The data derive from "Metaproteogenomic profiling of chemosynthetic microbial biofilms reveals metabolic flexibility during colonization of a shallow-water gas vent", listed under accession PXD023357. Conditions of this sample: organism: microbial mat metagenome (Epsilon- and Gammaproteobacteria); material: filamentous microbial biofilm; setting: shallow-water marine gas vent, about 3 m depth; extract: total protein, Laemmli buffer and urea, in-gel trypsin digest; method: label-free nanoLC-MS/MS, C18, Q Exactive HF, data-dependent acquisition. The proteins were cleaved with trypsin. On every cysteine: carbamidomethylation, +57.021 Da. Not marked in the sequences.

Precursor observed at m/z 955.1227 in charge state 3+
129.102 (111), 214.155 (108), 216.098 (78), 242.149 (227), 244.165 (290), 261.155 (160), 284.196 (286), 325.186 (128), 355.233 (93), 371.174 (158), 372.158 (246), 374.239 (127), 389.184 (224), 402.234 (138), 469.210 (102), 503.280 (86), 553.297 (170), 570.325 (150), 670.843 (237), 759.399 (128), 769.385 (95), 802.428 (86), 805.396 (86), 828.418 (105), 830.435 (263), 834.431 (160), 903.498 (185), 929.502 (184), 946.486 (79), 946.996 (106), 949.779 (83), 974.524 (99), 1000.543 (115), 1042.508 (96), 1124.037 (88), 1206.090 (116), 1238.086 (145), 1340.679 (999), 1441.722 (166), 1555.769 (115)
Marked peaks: [(129.102, "y1-H2O"), (214.155, "a2"), (242.149, "b2"), (244.165, "y2"), (325.186, "b3-CH4SO"), (371.174, "b3-H2O"), (372.158, "b3-NH3"), (389.184, "b3"), (402.234, "y4"), (469.210, "b4-NH3"), (802.428, "y15-CH4SO(2+)"), (834.431, "y15(2+)"), (903.498, "y8"), (974.524, "y9"), (1042.508, "y19(2+)"), (1124.037, "y20(2+)"), (1206.090, "y22-CH4SO(2+)"), (1238.086, "y22(2+)")]
Match: QLM(ox)PMYGETEPQLM(ox)AHAPQYISAPK (90%)
Mods: oxidation on M3 and oxidation on M14
Molecular formula: C126H195N31O39S3
Calculated mass: 2862.3391 Da
Matched intensity: 41%
Cleavages seen: 9 of 24
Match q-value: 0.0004
Neutral mass: 2862.346 Da